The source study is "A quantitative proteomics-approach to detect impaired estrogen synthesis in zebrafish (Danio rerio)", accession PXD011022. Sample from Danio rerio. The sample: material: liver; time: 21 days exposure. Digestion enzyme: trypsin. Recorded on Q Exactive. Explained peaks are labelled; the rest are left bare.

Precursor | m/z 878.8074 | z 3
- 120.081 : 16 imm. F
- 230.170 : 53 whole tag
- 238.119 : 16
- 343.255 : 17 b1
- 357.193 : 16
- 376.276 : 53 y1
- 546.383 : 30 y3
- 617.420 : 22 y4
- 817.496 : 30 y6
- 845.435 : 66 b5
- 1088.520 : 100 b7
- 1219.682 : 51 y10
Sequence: [+229.1629]-IWSNDQDITLPASFAEAGLK[+229.1629] 90%
Calculated monoisotopic mass: 2633.4107 Da | Matched intensity: 93% | Cleavages seen: 8 of 19 | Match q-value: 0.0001 | Source protein: Glutathione S-transferase kappa 1 (gstk1, A0AB32T2G0) | Observed mass: 2633.400 Da